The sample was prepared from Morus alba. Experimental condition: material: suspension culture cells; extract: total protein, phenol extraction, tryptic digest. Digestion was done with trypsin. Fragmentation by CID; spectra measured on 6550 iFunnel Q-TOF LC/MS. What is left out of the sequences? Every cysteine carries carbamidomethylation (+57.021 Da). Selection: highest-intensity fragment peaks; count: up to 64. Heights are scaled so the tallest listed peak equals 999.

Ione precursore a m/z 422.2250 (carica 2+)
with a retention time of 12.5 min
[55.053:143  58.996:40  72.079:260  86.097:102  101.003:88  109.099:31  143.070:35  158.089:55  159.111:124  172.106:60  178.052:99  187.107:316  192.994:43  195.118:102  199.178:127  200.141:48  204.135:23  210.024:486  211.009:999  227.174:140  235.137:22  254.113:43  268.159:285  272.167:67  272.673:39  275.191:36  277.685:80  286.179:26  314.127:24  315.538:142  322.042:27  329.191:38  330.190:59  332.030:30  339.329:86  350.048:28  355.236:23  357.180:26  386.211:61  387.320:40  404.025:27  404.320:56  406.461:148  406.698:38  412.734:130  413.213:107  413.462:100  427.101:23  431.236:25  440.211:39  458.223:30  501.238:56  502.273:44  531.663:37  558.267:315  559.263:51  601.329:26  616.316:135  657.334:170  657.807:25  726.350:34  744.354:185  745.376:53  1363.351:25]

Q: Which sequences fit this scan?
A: VSVGDGPGR - 90%

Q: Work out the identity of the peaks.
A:
329.191,y3
386.211,y4
501.238,y5
558.267,y6
657.334,y7
744.354,y8
187.107,b2
286.179,b3
458.223,b5
726.350,y8-H2O
440.211,b5-H2O
159.111,a2
413.213,precursor-H2O^2+
72.079,imm V

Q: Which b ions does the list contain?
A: b2, b3 and b5.

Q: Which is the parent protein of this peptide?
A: Arginine biosynthesis bifunctional protein ArgJ, chloroplastic (L484_014761, W9QLY8, Morus notabilis), residues 353 to 361.